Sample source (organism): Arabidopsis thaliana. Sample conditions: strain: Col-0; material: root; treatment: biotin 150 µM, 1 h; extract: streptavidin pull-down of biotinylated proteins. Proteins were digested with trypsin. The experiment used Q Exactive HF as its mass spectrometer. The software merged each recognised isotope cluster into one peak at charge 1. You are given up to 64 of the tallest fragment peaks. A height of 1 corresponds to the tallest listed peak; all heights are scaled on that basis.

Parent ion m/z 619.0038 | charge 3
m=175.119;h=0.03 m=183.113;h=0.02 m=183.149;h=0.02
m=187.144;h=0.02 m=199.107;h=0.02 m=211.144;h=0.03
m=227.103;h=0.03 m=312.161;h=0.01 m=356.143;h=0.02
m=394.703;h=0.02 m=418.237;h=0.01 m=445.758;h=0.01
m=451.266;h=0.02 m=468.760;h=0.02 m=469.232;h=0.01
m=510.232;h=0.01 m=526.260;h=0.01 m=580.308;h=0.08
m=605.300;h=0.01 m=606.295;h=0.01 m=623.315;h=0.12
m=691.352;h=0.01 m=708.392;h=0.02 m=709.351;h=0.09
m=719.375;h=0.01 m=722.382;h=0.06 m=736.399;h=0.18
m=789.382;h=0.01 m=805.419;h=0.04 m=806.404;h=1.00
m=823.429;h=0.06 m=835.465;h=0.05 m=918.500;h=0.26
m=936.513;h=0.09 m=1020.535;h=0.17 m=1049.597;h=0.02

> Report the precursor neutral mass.
Neutral mass: 1853.990 Da; formula: (m/z − 1.00728) × 3.

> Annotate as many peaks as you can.
175.119: y1; 451.266: y3; 580.308: y4; 709.351: y5; 806.404: y6; 1020.535: y8; 211.144: b2; 623.315: b6; 736.399: b7; 835.465: b8; 936.513: b9; 1049.597: b10; 789.382: y6-NH3; 394.703: y6-H2O++; 605.300: b6-H2O; 719.375: b7-NH3; 918.500: b9-H2O; 183.149: a2; 199.107: int(PE-CO); 227.103: int(PE); 356.143: int(PEE); 469.232: int(IPEE); 510.232: int(PPNSN); 526.260: int(PNSNL)

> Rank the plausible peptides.
IPPNSNLVTIPEEIYR
Chance of being right: 0.99

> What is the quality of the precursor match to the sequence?
Taking 619.0035 as the calculated m/z, the error equals +0.5 ppm.

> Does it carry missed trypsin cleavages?
The peptide contains none.